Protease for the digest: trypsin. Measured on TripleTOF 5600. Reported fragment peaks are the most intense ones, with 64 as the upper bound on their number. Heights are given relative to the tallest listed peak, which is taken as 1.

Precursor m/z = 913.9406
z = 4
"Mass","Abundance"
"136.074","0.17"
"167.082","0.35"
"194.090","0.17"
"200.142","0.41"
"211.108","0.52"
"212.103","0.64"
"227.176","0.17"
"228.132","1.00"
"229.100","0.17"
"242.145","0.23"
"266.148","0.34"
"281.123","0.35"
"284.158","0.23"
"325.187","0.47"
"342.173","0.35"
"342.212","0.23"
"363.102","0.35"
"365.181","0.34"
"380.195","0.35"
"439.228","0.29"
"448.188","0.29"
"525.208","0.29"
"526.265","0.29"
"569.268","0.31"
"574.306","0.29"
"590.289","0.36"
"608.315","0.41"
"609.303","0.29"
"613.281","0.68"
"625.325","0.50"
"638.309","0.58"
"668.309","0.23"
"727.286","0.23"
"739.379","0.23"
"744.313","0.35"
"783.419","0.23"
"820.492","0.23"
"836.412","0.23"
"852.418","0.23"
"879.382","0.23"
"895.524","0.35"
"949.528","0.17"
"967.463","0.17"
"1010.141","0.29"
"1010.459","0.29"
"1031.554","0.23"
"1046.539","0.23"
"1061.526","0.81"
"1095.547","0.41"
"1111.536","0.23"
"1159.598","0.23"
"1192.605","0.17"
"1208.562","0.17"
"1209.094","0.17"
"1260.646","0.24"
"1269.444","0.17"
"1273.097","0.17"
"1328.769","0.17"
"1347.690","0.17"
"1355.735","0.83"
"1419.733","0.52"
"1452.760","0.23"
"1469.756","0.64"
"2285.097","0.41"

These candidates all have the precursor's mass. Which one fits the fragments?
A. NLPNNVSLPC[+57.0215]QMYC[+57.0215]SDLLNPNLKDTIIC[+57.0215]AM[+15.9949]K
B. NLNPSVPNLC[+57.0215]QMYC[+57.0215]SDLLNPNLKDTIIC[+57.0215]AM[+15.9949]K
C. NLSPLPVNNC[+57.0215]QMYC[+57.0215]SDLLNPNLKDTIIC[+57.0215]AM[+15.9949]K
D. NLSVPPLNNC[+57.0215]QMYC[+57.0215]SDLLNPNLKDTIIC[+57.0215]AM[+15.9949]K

NLNPSVPNLC[+57.0215]QMYC[+57.0215]SDLLNPNLKDTIIC[+57.0215]AM[+15.9949]K (B). Matching the b and y ions to the spectrum gives 15 for A, 18 for B, 12 for C and 12 for D.

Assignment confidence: 99%
Fragment annotation:
ion	m/z
imm(Y)	136.074
a(2)	200.142
b(2)-NH3	211.108
internal-NP	212.103
internal-LL	227.176
b(2)	228.132
internal-PSV-H2O	266.148
internal-PSV	284.158
internal-LNP	325.187
b(3)	342.173
y(3)	365.181
b(4)	439.228
y(4)	525.208
b(5)	526.265
b(6)-NH3	608.315
b(6)	625.325
y(5)	638.309
internal-PNLC[+57.0215]QM	744.313
b(8)	836.412
y(7)	852.418
b(9)	949.528
y(8)	967.463
y(25)+++	1010.141
y(9)-CH4SO	1031.554
y(18)++	1061.526
y(9)	1095.547
y(20)++	1208.562
y(12)-CH4SO	1355.735
y(12)	1419.733
y(19)	2285.097